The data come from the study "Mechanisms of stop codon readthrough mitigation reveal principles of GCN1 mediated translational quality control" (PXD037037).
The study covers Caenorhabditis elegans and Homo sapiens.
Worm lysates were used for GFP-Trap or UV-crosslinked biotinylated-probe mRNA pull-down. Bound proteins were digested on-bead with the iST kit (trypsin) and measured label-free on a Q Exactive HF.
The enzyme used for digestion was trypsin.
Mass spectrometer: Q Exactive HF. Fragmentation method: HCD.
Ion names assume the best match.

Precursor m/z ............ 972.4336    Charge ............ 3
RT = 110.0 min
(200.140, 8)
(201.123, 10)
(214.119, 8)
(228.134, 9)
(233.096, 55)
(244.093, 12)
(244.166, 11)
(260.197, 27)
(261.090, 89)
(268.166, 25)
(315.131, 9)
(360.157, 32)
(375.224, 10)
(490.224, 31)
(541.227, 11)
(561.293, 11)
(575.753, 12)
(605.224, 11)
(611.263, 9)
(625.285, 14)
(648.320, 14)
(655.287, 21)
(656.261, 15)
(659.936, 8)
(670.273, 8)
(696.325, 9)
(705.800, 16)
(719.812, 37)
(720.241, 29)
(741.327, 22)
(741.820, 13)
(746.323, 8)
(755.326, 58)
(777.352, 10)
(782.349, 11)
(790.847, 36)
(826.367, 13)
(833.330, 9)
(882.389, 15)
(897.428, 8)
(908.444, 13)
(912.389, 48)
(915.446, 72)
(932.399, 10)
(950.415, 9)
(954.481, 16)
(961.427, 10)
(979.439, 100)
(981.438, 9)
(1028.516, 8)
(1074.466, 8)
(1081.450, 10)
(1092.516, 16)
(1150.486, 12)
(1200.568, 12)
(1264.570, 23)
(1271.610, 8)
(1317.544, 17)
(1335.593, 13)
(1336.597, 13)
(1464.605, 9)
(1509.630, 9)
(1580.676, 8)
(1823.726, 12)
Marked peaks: no ion series assigned
Possible identities: none found
Neutral mass: 2914.279 Da